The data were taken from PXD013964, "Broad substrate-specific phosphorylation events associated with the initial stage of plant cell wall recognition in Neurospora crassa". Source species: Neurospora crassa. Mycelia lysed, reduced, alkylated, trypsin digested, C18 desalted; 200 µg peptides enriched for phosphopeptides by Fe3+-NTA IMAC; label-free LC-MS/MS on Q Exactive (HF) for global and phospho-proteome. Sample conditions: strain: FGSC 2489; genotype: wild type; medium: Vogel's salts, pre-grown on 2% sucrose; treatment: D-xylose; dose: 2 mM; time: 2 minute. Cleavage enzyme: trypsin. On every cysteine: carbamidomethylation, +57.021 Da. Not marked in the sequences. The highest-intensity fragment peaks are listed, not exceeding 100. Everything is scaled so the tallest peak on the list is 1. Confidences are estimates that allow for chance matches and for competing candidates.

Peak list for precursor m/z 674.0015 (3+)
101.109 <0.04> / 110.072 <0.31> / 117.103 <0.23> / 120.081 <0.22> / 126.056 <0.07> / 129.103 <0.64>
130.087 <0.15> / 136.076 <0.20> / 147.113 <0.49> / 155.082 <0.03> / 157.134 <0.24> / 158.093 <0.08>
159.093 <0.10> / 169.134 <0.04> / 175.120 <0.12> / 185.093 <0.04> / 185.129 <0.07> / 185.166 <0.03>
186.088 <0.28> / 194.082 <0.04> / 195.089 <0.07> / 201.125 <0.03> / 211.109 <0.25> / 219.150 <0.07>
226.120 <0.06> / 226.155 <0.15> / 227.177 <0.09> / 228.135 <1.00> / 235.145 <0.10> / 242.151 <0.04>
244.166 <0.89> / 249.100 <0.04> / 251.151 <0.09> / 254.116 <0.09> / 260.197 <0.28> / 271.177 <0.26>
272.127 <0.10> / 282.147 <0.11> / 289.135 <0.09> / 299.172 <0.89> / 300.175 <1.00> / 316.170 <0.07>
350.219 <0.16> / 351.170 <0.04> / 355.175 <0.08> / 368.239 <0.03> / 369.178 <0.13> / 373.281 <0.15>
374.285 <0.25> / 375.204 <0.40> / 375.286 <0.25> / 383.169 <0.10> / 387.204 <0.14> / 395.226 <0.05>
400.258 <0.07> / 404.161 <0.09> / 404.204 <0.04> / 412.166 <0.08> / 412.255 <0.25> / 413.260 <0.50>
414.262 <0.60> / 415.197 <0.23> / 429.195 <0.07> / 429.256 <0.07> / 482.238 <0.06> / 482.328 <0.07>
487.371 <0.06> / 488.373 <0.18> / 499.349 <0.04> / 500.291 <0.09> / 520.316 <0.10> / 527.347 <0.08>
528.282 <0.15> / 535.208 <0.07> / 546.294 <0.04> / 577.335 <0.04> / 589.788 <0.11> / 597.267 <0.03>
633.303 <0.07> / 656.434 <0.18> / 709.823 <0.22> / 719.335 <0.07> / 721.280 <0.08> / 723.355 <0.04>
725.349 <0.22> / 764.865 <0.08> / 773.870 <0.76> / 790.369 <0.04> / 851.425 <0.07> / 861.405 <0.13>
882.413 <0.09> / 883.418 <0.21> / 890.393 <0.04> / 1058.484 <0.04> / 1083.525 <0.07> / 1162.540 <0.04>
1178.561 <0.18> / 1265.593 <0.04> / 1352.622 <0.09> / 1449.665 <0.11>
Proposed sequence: VQFVPPSSPTEQYRPCK
Estimated confidence: firm
Elemental formula: C90H138N24O27S | Calculated mass: 2018.9884 Da | Error: -2.8 ppm | Explained intensity: 34% | Backbone bonds with an ion: 11 of 16 | Observed mass: 2018.983 Da | Residues the ladder does not order: V1-Q2, P9-E11, Y13-R14, P15-C16
Assigned peaks:
m/z 147.113: y1
m/z 404.204: y3
m/z 723.355: y5
m/z 851.425: y6
m/z 1178.561: y9
m/z 589.788: y9++
m/z 1265.593: y10
m/z 633.303: y10++
m/z 1352.622: y11
m/z 1449.665: y12
m/z 725.349: y12++
m/z 773.870: y13++
m/z 228.135: b2
m/z 375.204: b3
m/z 129.103: y1-H2O
m/z 130.087: y1-NH3
m/z 289.135: y2-H2O
m/z 764.865: y13-H2O++
m/z 211.109: b2-NH3
m/z 254.116: int(PSS-H2O)
m/z 272.127: int(PSS)
m/z 282.147: int(PPS)
m/z 369.178: int(PPSS)
m/z 101.109: imm K
m/z 120.081: imm F
m/z 136.076: imm Y